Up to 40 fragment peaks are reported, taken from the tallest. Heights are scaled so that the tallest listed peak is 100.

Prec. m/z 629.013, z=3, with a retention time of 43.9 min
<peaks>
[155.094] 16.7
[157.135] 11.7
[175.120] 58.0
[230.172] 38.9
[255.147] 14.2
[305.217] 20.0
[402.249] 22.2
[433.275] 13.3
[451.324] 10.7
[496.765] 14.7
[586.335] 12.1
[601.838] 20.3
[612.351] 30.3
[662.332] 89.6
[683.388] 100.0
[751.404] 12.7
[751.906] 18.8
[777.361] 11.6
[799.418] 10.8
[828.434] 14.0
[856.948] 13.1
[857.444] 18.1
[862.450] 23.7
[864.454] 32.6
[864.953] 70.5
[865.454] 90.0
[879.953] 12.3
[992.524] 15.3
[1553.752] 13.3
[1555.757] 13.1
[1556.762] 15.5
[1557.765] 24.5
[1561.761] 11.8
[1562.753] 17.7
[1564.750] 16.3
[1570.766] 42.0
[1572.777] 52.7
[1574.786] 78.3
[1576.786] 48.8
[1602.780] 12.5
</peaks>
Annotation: 175.120 y1 +R, 402.249 y3 +NL, 662.332 y5 +ME, 777.361 y6 +D, 433.275 b1 +(tmtpro)-Q, 612.351 b5++, 799.418 b8++ +MEN, 305.217 intact tag
Best candidate: (tmtpro)-QENK(tmtpro)DMENLR
Confidence: near certain, 99%
Modified residues: a TMTpro tag on the N-terminus and a TMTpro tag on K4; Chemical formula: C66[13C]14H135N19[15N]4O26S; Bond coverage: 6 of 9; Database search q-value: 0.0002; Protein: Kinectin (Ktn1, Q61595); Location: 1170-1179

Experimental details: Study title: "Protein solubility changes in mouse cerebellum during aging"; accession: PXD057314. The analysed material came from Mus musculus. Sample conditions: run type: fraction series; material: cerebellum; fraction: 54. Protein digestion was performed with trypsin. MS2 spectra: HCD, acquired on Orbitrap Exploris 480.